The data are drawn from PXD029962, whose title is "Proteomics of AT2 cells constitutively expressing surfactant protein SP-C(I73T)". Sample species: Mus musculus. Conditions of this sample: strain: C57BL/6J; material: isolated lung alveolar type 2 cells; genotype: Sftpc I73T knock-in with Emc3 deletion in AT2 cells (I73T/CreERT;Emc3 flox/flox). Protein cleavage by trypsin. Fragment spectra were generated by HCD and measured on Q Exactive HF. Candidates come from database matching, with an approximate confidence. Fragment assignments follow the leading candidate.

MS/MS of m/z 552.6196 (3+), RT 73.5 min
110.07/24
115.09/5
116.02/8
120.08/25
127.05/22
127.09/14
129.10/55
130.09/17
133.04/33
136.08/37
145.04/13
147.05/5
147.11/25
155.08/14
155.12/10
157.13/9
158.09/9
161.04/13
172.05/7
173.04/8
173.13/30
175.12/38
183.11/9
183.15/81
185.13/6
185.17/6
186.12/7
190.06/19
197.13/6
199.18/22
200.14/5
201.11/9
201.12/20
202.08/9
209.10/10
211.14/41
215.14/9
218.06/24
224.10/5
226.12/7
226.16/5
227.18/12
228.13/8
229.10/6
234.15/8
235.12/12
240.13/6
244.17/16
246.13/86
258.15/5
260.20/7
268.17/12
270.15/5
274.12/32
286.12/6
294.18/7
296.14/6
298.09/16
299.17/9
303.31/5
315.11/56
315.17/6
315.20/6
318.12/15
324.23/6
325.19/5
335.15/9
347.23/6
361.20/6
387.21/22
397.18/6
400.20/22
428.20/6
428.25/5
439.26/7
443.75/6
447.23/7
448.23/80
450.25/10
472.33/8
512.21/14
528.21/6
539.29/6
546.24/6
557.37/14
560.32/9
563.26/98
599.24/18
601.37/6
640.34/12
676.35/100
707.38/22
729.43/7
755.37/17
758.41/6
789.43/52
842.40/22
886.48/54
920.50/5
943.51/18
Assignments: 110.07 -> Imm-H; 129.10 -> y1-H2O; 130.09 -> y1-NH3; 133.04 -> a1; 147.11 -> y1; 226.16 -> y2-H2O; 244.17 -> y2; 246.13 -> a2; 274.12 -> b2; 315.20 -> y3; 387.21 -> b3; 539.29 -> y5; 640.34 -> y6; 755.37 -> y7; 842.40 -> y8
Interpretation: C(cam)ILLSNLSN(deam)TSHAPK
ID confidence: 0.98
Could also be: nothing close
Share of listed intensity explained: 21%
Cleavages seen: 9 of 14
Source protein: Fatty acid synthase (Fasn, P19096)
Residues whose order the peaks leave open: C1-I2, L4-L7, S11-H12